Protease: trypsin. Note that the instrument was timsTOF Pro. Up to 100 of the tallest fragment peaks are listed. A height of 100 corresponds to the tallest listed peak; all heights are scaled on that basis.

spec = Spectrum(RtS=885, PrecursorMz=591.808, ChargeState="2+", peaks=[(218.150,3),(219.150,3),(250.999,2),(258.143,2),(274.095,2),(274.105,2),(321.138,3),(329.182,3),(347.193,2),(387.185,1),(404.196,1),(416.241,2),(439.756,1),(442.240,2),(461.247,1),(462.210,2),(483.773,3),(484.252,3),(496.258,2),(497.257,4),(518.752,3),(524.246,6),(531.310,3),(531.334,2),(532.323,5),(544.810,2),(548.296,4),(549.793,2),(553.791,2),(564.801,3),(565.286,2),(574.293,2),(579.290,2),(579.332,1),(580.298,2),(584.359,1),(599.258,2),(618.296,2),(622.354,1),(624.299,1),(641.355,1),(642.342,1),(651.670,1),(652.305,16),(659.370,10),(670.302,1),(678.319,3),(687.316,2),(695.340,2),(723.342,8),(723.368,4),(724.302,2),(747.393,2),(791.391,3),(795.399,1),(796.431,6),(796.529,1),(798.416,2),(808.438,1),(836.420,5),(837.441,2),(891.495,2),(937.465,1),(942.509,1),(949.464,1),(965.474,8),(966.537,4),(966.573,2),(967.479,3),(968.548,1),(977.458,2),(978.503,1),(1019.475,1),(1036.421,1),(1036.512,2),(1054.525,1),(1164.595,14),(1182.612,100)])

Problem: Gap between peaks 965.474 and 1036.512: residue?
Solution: Gap: 71.038 | Match: alanine (A) | Residue mass: 71.037

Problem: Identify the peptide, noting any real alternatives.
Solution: SEGLHQAIEAK
Confidence in the match: 0.99

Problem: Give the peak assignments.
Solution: {"218.150": "y2", "274.105": "b3", "329.182": "y3-H2O", "347.193": "y3", "387.185": "b4", "483.773": "y9 2+", "518.752": "b10 2+", "524.246": "b5", "531.310": "y5", "548.296": "y10 2+", "641.355": "y6-H2O", "642.342": "y6-NH3", "652.305": "b6", "659.370": "y6", "723.342": "b7", "796.431": "y7", "836.420": "b8", "891.495": "y8-H2O", "965.474": "b9", "966.537": "y9", "1019.475": "b10-NH3", "1036.512": "b10", "1182.612": "parent"}

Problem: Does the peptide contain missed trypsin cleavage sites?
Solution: No, none.

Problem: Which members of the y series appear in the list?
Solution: y2, y3, y5, y6, y7, y9 and y10.